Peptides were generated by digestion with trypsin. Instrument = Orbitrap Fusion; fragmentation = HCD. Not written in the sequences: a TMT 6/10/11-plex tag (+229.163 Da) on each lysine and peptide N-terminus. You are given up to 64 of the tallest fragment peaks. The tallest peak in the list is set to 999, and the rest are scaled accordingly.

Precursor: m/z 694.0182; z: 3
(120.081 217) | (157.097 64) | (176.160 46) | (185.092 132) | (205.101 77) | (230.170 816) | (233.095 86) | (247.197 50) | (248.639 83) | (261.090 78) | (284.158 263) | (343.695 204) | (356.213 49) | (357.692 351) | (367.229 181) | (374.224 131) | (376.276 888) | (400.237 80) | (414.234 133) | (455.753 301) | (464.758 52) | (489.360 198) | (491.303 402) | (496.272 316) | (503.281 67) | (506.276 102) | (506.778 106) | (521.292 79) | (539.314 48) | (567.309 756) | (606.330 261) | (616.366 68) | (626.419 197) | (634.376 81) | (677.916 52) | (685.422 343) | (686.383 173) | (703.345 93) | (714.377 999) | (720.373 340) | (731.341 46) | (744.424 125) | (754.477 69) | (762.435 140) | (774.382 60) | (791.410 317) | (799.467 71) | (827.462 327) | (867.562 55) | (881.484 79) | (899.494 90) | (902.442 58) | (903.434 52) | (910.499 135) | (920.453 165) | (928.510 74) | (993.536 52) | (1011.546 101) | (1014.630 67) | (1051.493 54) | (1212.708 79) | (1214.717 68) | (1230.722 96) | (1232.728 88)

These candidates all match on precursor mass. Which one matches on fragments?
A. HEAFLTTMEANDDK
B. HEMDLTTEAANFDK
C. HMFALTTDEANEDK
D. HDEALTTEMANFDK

Candidate A: HEAFLTTMEANDDK. The number of matched b and y ions is 18 for A, 5 for B, 3 for C and 3 for D.

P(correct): 99%
Explained peaks: y_1 at 376.276, y_2 at 491.303, y_3 at 606.330, y_4 at 720.373, y_5 at 791.410, y_6 at 920.453, y_7 at 1051.493, b_1 at 367.229, b_2 at 496.272, b_2²⁺ at 248.639, b_3 at 567.309, b_3²⁺ at 284.158, b_4 at 714.377, b_4²⁺ at 357.692, b_5 at 827.462, b_5²⁺ at 414.234, b_6 at 928.510, b_6²⁺ at 464.758, y_4-NH3 at 703.345, y_5-NH3 at 774.382, y_6-H2O at 902.442, y_6-NH3 at 903.434, b_6-H2O at 910.499, b_6-H2O²⁺ at 455.753, b_7-H2O at 1011.546, b_7-H2O²⁺ at 506.276, a_3 at 539.314, a_4 at 686.383, a_5 at 799.467, TM-CO internal at 205.101, TM internal at 233.095, ME internal at 261.090, F immonium at 120.081, intact tag at 230.170, b_7-H2O²⁺ M+1 at 506.778